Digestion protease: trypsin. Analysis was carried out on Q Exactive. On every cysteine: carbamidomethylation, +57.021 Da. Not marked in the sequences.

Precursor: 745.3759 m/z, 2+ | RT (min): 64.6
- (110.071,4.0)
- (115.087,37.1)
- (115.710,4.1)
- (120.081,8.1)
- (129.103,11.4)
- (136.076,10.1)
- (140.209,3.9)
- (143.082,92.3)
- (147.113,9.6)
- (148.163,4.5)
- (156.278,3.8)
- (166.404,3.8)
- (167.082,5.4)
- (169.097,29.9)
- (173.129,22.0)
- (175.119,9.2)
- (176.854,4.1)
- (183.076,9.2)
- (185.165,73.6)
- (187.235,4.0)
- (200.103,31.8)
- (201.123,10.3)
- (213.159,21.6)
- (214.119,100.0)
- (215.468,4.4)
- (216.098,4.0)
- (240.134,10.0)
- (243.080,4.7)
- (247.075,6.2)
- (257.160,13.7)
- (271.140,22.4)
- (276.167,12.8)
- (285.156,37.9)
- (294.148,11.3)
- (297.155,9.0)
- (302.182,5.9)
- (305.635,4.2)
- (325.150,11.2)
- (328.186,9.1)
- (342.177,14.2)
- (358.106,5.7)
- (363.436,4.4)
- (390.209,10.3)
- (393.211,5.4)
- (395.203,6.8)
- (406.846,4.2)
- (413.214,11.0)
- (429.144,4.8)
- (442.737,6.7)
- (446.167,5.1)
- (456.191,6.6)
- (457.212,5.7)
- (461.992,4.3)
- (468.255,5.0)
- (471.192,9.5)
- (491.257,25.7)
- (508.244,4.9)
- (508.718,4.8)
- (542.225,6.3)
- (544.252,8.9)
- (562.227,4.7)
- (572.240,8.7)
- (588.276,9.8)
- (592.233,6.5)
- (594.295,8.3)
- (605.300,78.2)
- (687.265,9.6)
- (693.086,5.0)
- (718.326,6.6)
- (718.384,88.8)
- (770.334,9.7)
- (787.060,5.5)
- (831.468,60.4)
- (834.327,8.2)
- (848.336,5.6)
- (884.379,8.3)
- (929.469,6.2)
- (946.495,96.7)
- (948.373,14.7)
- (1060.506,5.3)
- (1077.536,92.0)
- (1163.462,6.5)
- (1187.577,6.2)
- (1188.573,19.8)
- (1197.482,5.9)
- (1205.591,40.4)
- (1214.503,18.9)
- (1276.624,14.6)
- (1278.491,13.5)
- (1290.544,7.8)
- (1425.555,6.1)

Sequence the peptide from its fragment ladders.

Neutral mass 1488.737 Da (precursor m/z 745.3759, 2+).

y ions: C-terminus first, starting mass water plus a proton (19.018):
y1 175.119: +156.101 = R
y2 276.167: +101.048 = T
y3 390.209: +114.042 = N
y4 491.257: +101.048 = T
y5 605.300: +114.043 = N
y6 718.384: +113.084 = L/I
y7 831.468: +113.084 = L/I
y8 946.495: +115.027 = D
y9 1077.536: +131.041 = M
y10 1205.591: +128.055 = Q
y11 1276.624: +71.033 = A
Mass difference, last y ion to MH+: 213.12 = possibly G + R, or N + V

b ladder from the N-terminus, baseline proton = 1.007:
b2 143.082: +142.075 = tentatively A + A
b3 214.119: +71.037 = A
b4 285.156: +71.037 = A
b5 413.214: +128.058 = Q
b6 544.252: +131.038 = M

The steps fix <gap 142.075>AAQMDLLNTNTR, where a mass stands for residues that they leave open. L = Leu or Ile.

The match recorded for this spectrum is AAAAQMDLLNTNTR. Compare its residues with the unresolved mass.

142.075 = AA (calculated 142.074)
Peptide mass: 1488.735 Da (calculated).

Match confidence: 0.99
Identified fragments:
115.087	a2
143.082	b2
175.119	y1
200.103	internal-AQ
214.119	b3
216.098	internal-NT
247.075	internal-MD
257.160	a4
271.140	internal-AAQ
276.167	y2
285.156	b4
342.177	internal-AAAQ
390.209	y3
395.203	b5-H2O
413.214	b5
446.167	internal-AQMD
491.257	y4
544.252	b6
588.276	y5-NH3
594.295	y10-H2O²⁺
605.300	y5
718.384	y6
831.468	y7
929.469	y8-NH3
946.495	y8
1060.506	y9-NH3
1077.536	y9
1187.577	y10-H2O
1188.573	y10-NH3
1205.591	y10
1276.624	y11
Looks chimeric with: LVDSQNFDDYM(+15.99)K, charge 2, m/z 745.83; its peaks: y1 147.113, b2 213.159, y2 294.148, b3 328.186, y3 457.212, y4 572.240, y5 687.265, y7 948.373, y9 1163.462, y10 1278.491